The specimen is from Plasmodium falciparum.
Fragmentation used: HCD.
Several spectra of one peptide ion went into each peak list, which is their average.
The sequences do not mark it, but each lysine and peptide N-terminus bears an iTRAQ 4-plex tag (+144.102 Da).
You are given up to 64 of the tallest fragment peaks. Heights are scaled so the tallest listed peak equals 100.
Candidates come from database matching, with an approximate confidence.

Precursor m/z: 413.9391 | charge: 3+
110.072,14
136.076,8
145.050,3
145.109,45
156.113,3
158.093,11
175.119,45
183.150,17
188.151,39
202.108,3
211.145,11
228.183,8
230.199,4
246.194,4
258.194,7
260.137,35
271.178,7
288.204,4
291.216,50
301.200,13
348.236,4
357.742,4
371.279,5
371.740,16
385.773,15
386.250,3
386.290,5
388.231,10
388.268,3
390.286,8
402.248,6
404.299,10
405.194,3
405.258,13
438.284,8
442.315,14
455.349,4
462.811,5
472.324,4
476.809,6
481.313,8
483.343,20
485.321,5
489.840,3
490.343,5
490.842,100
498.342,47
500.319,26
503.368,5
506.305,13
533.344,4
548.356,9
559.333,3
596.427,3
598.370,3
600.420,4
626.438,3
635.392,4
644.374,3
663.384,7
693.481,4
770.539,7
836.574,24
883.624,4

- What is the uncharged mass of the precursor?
  1238.795 Da, i.e. (m/z − 1.00728) × 3.

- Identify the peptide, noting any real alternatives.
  {"DPLKPLLR": 0.99}

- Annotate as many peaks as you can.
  [(145.109, "cleaved tag"), (158.093, "y1-NH3"), (175.119, "y1"), (183.150, "internal PL-CO"), (211.145, "internal PL"), (260.137, "b1"), (271.178, "y2-NH3"), (288.204, "y2"), (371.740, "b4++"), (385.773, "y5++"), (386.290, "internal LK"), (442.315, "y6++"), (476.809, "b6++"), (481.313, "y4-NH3"), (483.343, "internal PLK"), (490.842, "y7++"), (498.342, "y4"), (596.427, "internal LKPL"), (693.481, "internal PLKPL"), (770.539, "y5"), (883.624, "y6")]

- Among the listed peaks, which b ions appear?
  b1, b4 and b6.

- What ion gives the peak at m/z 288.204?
  The peak at m/z 288.204 is y2: the last 2 residues (LR), charge 1+.

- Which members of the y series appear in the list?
  y1, y2, y4, y5, y6 and y7.